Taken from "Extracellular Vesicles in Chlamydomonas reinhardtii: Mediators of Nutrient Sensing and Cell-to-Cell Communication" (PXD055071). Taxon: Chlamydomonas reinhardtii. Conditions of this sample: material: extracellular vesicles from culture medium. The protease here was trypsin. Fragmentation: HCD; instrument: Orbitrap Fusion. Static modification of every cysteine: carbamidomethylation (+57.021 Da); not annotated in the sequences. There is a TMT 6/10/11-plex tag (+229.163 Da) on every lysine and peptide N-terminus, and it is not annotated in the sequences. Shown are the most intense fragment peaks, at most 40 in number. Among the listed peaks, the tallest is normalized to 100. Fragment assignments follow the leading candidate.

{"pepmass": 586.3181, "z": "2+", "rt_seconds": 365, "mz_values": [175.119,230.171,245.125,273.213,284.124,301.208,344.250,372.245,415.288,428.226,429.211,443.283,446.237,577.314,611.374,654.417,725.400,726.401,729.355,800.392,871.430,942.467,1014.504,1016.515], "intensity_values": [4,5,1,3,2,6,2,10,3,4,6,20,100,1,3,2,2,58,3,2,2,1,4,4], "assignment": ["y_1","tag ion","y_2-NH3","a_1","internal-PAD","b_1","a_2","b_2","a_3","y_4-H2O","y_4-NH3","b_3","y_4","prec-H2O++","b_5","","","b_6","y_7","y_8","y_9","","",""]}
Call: AAAPADPSSR 99%
Mods: only the fixed ones; Chemical formula: C46[13C]4H83N14[15N]O17; Theoretical neutral mass: 1170.6196 Da; Matched intensity: 94%; Cleavages seen: 6 of 9; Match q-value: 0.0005; Order not fixed by the main ion series: P4-A5, P7-S9